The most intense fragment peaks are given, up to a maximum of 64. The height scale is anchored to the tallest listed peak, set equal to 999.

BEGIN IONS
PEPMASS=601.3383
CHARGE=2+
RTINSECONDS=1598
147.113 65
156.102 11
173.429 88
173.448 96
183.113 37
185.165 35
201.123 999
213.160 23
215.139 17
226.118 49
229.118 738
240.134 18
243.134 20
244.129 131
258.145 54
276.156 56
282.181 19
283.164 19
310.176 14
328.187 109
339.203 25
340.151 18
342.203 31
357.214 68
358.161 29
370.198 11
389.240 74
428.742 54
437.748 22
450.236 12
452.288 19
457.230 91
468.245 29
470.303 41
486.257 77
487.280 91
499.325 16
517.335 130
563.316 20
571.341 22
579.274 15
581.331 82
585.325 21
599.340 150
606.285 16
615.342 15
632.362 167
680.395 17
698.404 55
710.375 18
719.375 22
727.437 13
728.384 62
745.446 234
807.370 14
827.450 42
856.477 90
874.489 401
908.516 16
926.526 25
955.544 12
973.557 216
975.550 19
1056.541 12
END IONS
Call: DLVEIDKIEK
Conf.: secure, 99%
Modified residues: none
Elemental formula: C53H92N12O19
Monoisotopic mass: 1200.6602 Da
Intensity explained: 79%
Bond coverage: 8 of 9
Protein: Transcription antiterminator, PTS operon regulator, bglG4 (bglG4, Q184X6)
Position in protein: 37-46
Organism: Clostridioides difficile
Residues the ladder does not order: D1-L2
Fragment annotation:
m/z 147.113: y1
m/z 185.165: internal LV-CO
m/z 201.123: a2
m/z 213.160: internal LV
m/z 215.139: internal EI-CO
m/z 229.118: b2
m/z 243.134: internal EI
m/z 244.129: internal DK
m/z 258.145: y2-H2O
m/z 276.156: y2
m/z 310.176: b3-H2O
m/z 328.187: b3
m/z 340.151: internal EID-H2O
m/z 342.203: internal LVE
m/z 357.214: internal IDK
m/z 358.161: internal EID
m/z 389.240: y3
m/z 428.742: y7-H2O++
m/z 437.748: y7++
m/z 457.230: b4
m/z 486.257: internal EIDK
m/z 487.280: y8++
m/z 499.325: y4-H2O
m/z 517.335: y4
m/z 632.362: y5
m/z 727.437: y6-H2O
m/z 745.446: y6
m/z 856.477: y7-H2O
m/z 874.489: y7
m/z 908.516: b8-H2O
m/z 926.526: b8
m/z 955.544: y8-H2O
m/z 973.557: y8

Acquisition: Sampled organism(s): Clostridioides difficile 630. Bait RNAs coupled to adaptor-biotin streptavidin Dynabeads M-270; lysate applied, washed, eluted with LDS sample buffer; LC-MS/MS on Orbitrap Fusion. Sample conditions: strain: 630; material: cell lysate; extract: RNA-bait pull-down eluate (streptavidin beads). The proteins underwent trypsin digestion. Recorded with HCD fragmentation (instrument: Orbitrap Fusion).